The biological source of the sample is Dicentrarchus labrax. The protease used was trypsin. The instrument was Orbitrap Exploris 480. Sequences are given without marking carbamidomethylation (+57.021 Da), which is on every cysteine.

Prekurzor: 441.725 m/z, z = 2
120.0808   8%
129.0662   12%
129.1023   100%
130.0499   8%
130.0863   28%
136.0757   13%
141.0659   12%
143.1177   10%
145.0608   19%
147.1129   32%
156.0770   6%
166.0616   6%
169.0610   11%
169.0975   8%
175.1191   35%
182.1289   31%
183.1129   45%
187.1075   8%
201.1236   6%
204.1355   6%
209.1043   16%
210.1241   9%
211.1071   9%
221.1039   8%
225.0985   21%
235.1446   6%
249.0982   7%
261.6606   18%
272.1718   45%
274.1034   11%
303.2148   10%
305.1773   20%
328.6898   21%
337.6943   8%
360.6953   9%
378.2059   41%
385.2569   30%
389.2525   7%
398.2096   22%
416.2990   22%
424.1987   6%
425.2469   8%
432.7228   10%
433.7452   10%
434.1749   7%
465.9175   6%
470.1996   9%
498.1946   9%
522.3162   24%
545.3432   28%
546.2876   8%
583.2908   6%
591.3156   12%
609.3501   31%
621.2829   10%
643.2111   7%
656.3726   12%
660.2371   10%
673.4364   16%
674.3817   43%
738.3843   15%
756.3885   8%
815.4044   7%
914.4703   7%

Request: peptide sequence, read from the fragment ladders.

Given a precursor m/z of 441.725 and a charge of 2+, the neutral mass equals 881.435 Da.

Reading the y ions from the C-terminus, with water plus a proton (19.018) as the start:
y1 175.1191: +156.1013 = R
y2 272.1718: +97.0527 = P
y3 385.2569: +113.0851 = L/I
y4 522.3162: +137.0593 = H
y5 609.3501: +87.0339 = S
y6 738.3843: +129.0342 = E
Step from the final y ion to the whole peptide (MH+): 144.06 = a gap that may be G + S (this step gives no order)

Starting from a proton (1.007), the b series reads from the N-terminus:
b2 145.0608: +144.0535 = a gap that may be G + S (this step gives no order)
b3 274.1034: +129.0426 = E
b5 498.1946: +224.0912 = a gap that may be H + S (this step gives no order)
Step from the final b ion to the whole peptide (MH+ - H2O): 366.24 = a stretch that the mass alone does not identify

Reading, N- to C-terminus: [144.0535]ESHLPR (unresolved stretches are given as masses). Each L may be isoleucine.

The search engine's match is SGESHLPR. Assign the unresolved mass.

SG weighs 144.053, for the gap of 144.0535.
Its calculated mass is 881.436 Da, and the precursor gives 881.435.

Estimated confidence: 0.99
Peak assignments:
m/z 175.1191: y1+
m/z 272.1718: y2+
m/z 385.2569: y3+
m/z 522.3162: y4+
m/z 261.6606: y4++
m/z 609.3501: y5+
m/z 305.1773: y5++
m/z 738.3843: y6+
m/z 398.2096: y7++
m/z 145.0608: b2+
m/z 274.1034: b3+
m/z 498.1946: b5+
m/z 360.6953: y6-H2O++
m/z 470.1996: a5+
m/z 432.7228: precursor-H2O++